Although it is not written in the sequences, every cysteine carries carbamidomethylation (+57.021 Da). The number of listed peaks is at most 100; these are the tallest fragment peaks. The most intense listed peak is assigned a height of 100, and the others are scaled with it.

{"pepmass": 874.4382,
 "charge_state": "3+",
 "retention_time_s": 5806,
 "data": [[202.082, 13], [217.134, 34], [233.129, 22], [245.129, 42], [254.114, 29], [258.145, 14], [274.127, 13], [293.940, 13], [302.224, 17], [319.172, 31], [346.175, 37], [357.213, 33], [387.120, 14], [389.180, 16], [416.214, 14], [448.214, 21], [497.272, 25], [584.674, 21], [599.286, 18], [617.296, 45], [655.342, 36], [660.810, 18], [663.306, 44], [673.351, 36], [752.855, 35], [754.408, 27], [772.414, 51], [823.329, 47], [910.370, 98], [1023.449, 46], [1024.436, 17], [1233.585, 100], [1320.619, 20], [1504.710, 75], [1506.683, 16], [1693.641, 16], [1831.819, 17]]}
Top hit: K(+72.02)GVSASAVPFTPSSPLLSCSQEGSR
ID confidence: 90%
Not ruled out: -
PTMs: lactylation on K1
Calculated mass: 2620.2803 Da
Precursor mass error: +4.8 ppm
Intensity explained: 78%
Cleavages seen: 13 of 24
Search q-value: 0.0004
Taxon: Homo sapiens
Measured neutral mass: 2620.293 Da
Fragment matches:
int PF-CO	217.134
int PF	245.129
b2	258.145
y3	319.172
int PFT	346.175
b3	357.213
y4	448.214
b5-H2O	497.272
y11²⁺	617.296
b7-H2O	655.342
y12²⁺	660.810
y6	663.306
b7	673.351
y14²⁺	752.855
b8-H2O	754.408
b8	772.414
y7	823.329
y8	910.370
y9	1023.449
y11	1233.585
y12	1320.619
y14	1504.710

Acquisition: Species sampled: Homo sapiens. The study asks whether the sirtuins SIRT1 and SIRT3 remove lysine lactylation (Kla) and which proteins they target. Proteins from wild-type, SIRT1 knockout and SIRT3 knockout HepG2 cells were digested, and lactylated or acetylated peptides were enriched with pan-specific antibodies and quantified. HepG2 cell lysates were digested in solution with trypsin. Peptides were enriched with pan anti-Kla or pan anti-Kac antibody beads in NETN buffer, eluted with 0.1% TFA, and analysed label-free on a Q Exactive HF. Recorded for this sample: strain: HepG2; material: cells; health: hepatoblastoma; genotype: SIRT1 knockout; extract: lysine lactylation peptide enrichment (pan anti-Kla). Proteolytic enzyme: trypsin. The measurements used Q Exactive HF as the mass spectrometer and HCD for fragmentation.